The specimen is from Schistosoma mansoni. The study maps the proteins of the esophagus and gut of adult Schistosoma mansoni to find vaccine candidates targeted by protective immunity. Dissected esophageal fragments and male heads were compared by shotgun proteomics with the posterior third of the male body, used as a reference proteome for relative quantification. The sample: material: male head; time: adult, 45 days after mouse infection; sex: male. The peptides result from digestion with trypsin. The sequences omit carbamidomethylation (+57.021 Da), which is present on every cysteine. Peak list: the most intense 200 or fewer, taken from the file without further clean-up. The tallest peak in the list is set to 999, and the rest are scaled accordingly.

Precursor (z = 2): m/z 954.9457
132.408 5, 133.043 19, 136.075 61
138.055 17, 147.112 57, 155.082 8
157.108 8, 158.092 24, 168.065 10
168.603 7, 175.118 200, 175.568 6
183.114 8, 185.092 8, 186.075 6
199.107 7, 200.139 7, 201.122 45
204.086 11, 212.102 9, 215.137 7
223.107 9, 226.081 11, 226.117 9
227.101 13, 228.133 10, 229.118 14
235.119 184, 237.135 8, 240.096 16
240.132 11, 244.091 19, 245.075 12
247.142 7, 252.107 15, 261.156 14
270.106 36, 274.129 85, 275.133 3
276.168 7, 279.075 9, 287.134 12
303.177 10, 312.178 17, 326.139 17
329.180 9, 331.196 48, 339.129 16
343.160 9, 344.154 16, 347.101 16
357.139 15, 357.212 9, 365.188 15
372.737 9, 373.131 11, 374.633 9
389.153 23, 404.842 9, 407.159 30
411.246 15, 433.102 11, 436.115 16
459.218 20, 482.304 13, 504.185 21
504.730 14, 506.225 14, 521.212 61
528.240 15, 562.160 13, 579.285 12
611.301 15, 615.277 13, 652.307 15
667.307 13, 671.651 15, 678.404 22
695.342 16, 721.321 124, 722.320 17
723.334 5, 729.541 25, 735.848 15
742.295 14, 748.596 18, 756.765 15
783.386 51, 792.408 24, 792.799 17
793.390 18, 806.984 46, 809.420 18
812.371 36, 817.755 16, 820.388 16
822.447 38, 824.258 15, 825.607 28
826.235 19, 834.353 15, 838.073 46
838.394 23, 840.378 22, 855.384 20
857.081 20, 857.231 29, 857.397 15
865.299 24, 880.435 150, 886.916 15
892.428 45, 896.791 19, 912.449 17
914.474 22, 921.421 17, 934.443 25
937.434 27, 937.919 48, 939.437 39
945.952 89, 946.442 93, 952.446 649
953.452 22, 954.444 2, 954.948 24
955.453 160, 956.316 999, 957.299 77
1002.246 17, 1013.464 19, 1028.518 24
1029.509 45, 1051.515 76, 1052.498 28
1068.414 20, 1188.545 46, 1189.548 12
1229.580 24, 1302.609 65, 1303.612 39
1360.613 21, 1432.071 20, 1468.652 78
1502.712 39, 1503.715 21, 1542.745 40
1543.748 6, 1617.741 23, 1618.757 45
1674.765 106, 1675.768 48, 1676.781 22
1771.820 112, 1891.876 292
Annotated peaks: 175.118 is y1+ +R | 667.307 is y6+ | 855.384 is y8+ +TS | 952.446 is y9+ +P | 1051.515 is y10+ +V | 1188.545 is y11+ +H | 1302.609 is y13+ +GG | 1502.712 is y15+ +SI | 1617.741 is y16+ +D | 1674.765 is y17+ +G | 1771.820 is y18+ +P | 235.119 is b2+ +HP | 407.159 is b4+ +GD | 721.321 is b8+ | 157.108 is y1-H2O+ | 158.092 is y1-NH3+ | 934.443 is y9-H2O+ | 274.129 is b3-H2O+ | 389.153 is b4-H2O+ | 840.378 is b9-H2O+ | 939.437 is b10-H2O+ | 945.952 is precursor-H2O++ | 946.442 is precursor-NH3++ | 954.948 is precursor++ | 155.082 is int. PG | 199.107 is int. PT | 201.122 is int. SI | 228.133 is int. IGG | 237.135 is int. HV | 252.107 is int. GGH | 270.106 is int. PGD | 343.160 is int. PTSG | 357.139 is int. PGDS | 365.188 is int. IGGH | 528.240 is int. PTSGGQ | 136.075 is Imm-Y | 275.133 is b3-H2O+ 13C | 722.320 is b8+ 13C | 953.452 is y9+ 13C | 1189.548 is y11+ 13C | 1303.612 is y13+ 13C | 1503.715 is y15+ 13C | 1618.757 is y16+ 13C | 1675.768 is y17+ 13C | 1676.781 is y17+ 13C2
Candidate sequences: {"HPGDSIGGHVPTSGGQSYR": "99%"}
Mods: none; Molecular formula: C80H121N27O28; Monoisotopic mass: 1907.8874 Da; Precursor error: -5.5 ppm; Share of listed intensity explained: 41%; Bond coverage: 11 of 18; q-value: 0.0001; Source protein: Putative cop9 signalosome complex subunit (A0A3Q0KN54); Location: 331-349; Protein's organism: Schistosoma mansoni; Precursor neutral mass: 1907.877 Da; Order not shown by the fragments: S5-I6, T12-S13, G14-Y18